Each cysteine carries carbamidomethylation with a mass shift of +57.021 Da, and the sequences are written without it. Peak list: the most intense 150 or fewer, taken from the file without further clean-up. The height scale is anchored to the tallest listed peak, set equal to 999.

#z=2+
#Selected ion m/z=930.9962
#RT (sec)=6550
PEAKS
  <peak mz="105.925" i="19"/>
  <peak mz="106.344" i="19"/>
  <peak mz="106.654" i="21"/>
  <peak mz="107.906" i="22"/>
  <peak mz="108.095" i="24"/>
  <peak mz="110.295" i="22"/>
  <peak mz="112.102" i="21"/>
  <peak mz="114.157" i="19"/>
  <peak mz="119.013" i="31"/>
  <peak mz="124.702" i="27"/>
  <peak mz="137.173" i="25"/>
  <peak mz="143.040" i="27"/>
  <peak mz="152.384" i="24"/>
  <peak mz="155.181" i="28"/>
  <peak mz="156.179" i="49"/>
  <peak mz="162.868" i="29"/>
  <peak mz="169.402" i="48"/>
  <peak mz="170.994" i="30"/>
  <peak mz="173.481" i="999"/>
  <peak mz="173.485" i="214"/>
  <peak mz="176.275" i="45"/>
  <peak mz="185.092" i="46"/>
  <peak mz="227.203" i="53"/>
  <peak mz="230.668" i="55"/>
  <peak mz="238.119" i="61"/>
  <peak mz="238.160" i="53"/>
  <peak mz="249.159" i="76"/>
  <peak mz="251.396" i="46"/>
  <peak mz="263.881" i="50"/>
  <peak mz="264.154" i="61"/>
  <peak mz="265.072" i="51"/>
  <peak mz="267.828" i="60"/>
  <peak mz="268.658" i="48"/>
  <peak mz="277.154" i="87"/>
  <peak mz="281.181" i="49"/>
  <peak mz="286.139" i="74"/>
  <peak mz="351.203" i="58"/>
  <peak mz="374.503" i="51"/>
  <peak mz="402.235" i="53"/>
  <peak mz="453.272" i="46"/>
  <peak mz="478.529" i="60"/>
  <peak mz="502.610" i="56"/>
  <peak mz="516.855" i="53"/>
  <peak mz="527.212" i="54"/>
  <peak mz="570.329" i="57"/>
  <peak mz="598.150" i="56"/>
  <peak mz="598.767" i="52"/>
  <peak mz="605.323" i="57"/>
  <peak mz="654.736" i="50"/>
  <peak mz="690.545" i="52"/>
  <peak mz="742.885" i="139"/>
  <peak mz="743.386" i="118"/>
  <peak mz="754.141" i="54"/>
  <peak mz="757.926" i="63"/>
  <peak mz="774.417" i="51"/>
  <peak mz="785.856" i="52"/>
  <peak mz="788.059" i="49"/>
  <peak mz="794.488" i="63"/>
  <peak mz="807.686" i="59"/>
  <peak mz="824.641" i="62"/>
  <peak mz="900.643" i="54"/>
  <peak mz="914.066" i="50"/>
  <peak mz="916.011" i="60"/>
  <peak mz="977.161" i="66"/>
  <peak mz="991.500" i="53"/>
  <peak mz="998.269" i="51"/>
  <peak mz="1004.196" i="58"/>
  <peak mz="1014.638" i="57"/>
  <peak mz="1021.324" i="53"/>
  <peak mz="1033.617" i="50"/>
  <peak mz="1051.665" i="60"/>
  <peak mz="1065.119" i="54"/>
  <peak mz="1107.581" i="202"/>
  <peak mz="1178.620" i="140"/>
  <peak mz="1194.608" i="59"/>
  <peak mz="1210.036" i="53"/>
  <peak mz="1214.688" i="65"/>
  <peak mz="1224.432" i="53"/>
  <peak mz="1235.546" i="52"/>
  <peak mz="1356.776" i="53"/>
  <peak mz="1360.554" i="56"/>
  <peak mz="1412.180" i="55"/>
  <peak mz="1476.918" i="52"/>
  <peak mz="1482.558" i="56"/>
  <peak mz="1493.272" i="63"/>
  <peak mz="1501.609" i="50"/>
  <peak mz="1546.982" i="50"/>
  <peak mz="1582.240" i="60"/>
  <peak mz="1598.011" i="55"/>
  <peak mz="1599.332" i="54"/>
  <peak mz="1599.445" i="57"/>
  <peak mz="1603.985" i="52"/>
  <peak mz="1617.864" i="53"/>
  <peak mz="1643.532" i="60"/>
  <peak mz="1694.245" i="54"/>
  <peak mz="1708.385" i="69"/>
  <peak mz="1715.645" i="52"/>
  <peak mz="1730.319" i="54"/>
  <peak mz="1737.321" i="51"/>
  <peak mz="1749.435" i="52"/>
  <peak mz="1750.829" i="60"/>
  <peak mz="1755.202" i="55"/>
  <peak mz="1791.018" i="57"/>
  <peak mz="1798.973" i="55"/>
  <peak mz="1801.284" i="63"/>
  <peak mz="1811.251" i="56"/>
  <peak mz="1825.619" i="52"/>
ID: GEVLGQVAPGFAADVVGFK
Posterior probability: 0.60
Ions assigned: 277.154: y2-NH3, 286.139: b3, 351.203: y3, 1107.581: y11, 1178.620: y12

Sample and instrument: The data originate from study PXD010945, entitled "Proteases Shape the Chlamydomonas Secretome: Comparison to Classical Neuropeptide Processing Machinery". Source organism: Chlamydomonas reinhardtii. The sample: material: soluble secretome of mating gametes; extract: SDS-PAGE gel slice, tryptic digest. enzyme=trypsin. Instrument: Orbitrap Fusion (fragmentation by HCD).